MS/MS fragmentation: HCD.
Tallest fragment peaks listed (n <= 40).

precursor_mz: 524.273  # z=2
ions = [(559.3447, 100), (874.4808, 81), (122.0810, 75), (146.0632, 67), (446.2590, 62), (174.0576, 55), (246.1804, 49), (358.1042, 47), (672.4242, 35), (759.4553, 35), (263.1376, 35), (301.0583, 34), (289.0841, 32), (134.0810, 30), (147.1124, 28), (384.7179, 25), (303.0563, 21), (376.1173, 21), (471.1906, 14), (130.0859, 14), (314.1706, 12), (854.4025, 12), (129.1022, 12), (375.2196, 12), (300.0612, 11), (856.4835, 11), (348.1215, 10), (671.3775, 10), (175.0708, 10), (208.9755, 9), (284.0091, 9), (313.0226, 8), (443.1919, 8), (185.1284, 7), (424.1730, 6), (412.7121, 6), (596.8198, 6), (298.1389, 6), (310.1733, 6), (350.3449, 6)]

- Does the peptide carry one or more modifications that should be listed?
  Yes, the following: acetylation on the N-terminus.

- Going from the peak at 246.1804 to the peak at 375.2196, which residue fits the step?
  The spacing comes out at 129.0392. That corresponds to glutamate (E), residue mass 129.0426.

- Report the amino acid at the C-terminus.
  Lysine, symbol K.

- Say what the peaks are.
  147.11  y1 +K
246.18  y2 +V
375.22  y3 +E
446.26  y4 +A
559.34  y5 +I
672.42  y6 +I
759.46  y7 +S
874.48  y8 +D
174.06  b1 +(+42.01)-M
289.08  b2 +D
376.12  b3 +S
129.10  y1-H2O
130.09  y1-NH3
856.48  y8-H2O
358.10  b3-H2O
471.19  b4-H2O
146.06  a1
348.12  a3
185.13  int IA
314.17  int IAE

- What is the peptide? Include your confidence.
  (+42.01)-MDSIIAEVK - 0.99

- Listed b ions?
  b1, b2 and b3.

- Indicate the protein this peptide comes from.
  Keratin, type II cytoskeletal 8 (KRT8, P05787), residues 256 to 264.

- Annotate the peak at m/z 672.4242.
  m/z 672.4242 is identified as y6, representing the last 6 residues (IIAEVK), charge 1+.

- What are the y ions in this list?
  y1, y2, y3, y4, y5, y6, y7 and y8.